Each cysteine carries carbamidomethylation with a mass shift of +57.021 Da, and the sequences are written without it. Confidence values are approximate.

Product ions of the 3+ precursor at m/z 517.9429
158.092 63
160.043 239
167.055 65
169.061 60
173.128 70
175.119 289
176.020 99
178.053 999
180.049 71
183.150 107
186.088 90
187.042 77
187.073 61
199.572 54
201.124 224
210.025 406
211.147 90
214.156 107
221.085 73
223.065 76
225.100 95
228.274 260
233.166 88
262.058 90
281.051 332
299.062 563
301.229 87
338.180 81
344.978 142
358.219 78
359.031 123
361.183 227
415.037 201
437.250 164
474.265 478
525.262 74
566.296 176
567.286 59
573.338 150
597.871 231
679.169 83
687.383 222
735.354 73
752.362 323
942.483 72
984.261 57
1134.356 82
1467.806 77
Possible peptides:
#1 HSLVEADINVLGER | 0.99
Modifications: none
Chemical formula: C66H110N20O23
Precursor error: +1.0 ppm
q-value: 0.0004
Order not shown by the fragments: H1-S2, A6-D7, G12-E13
Fragment ions:
175.119	y1
361.183	y3
474.265	y4
573.338	y5
687.383	y6
225.100	b2
338.180	b3
437.250	b4
566.296	b5
752.362	b7
158.092	y1-17

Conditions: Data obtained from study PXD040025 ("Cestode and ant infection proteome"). Species: Temnothorax nylanderi. Digestion of the proteins employed trypsin. MS2 spectra: HCD, acquired on Q Exactive HF.